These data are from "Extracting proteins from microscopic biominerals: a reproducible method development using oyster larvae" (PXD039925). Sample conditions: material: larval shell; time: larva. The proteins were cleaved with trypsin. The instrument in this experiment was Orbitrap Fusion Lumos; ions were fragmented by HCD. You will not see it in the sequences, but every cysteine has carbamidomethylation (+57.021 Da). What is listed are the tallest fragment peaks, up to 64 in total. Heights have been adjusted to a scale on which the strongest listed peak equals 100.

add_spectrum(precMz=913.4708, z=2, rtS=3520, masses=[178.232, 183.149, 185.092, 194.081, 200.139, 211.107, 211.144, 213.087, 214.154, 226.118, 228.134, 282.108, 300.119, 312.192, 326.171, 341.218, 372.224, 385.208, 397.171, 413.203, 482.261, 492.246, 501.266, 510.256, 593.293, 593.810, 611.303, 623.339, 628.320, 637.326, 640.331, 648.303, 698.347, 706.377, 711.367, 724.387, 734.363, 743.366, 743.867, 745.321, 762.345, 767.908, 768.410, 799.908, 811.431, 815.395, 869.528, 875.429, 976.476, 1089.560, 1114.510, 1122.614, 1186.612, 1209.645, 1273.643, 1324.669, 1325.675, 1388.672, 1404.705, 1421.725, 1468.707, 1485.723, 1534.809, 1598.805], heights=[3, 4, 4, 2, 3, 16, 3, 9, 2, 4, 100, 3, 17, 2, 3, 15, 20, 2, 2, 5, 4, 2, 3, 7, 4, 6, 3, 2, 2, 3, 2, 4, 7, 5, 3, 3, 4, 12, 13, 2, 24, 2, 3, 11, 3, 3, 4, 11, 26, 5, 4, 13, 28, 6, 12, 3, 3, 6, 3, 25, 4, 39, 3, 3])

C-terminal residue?
The residue is lysine (K).

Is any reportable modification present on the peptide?
Yes. To report: oxidation on M12.

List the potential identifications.
VQLPDSPITINM[Oxidation]EPQK
Estimated confidence: 0.99

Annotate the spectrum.
LP-CO internal 183.149, SP internal 185.092, a2 200.139, b2-NH3 211.107, LP internal 211.144, PD internal 213.087, PQ internal 226.118, b2 228.134, PDS-H2O internal 282.108, PDS internal 300.119, PIT internal 312.192, LPD internal 326.171, b3 341.218, y3 372.224, PDSP internal 397.171, LPDS internal 413.203, y4 501.266, PDSPI internal 510.256, y10++ 593.810, PDSPIT internal 611.303, y11-H2O++ 628.320, y11++ 637.326, b6 640.331, y5 648.303, y6-CH4SO 698.347, y13-CH4SO++ 711.367, y13-H2O++ 734.363, y13++ 743.366, y13++ iso1 743.867, y6-NH3 745.321, y6 762.345, y14-CH4SO++ 767.908, y14-CH4SO++ iso1 768.410, y14++ 799.908, y7-CH4SO 811.431, y7 875.429, y8 976.476, y9 1089.560, y10-CH4SO 1122.614, y10 1186.612, y11-CH4SO 1209.645, y11 1273.643, y12-CH4SO 1324.669, b12 1325.675, y12 1388.672, y13-CH4SO 1421.725, y13-NH3 1468.707, y13 1485.723, y14-CH4SO 1534.809, y14 1598.805

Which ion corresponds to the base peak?
m/z 228.134 is assigned as b2, that is, the first 2 residues (VQ), charge 1+.

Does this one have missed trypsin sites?
No, none.